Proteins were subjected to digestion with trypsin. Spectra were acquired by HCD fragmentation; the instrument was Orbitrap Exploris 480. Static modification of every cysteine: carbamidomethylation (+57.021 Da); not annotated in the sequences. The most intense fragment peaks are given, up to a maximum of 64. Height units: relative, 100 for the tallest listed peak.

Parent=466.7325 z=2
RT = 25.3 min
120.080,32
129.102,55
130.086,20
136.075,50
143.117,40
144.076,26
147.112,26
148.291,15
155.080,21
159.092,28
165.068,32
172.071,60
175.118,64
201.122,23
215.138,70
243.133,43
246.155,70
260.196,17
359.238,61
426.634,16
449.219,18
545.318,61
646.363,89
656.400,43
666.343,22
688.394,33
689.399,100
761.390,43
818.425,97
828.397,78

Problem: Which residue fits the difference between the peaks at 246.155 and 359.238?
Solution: The two peaks differ by 113.083; this matches leucine or isoleucine (L/I), residue mass 113.084.

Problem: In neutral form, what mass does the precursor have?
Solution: 931.450 Da, from (m/z − 1.00728) × 2.

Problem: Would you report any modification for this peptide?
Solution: No, none.

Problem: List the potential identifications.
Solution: NGDTWIAR
ID confidence: secure, 99%

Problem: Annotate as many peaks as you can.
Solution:
175.118 → y1
246.155 → y2
359.238 → y3
545.318 → y4
646.363 → y5
761.390 → y6
172.071 → b2
144.076 → a2
159.092 → immonium W

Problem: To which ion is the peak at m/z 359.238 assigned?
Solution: The peak at m/z 359.238 is assigned to y3, which represents the last 3 residues (IAR), charge 1+.

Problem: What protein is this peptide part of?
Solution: Abnormal cell migration protein 18-like fibronectin type I domain-containing protein (CELE_T10G3.3, P92020), residues 25 to 32.

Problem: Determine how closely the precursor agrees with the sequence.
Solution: The theoretical value, m/z 466.7329, yields a relative error of -0.8 ppm.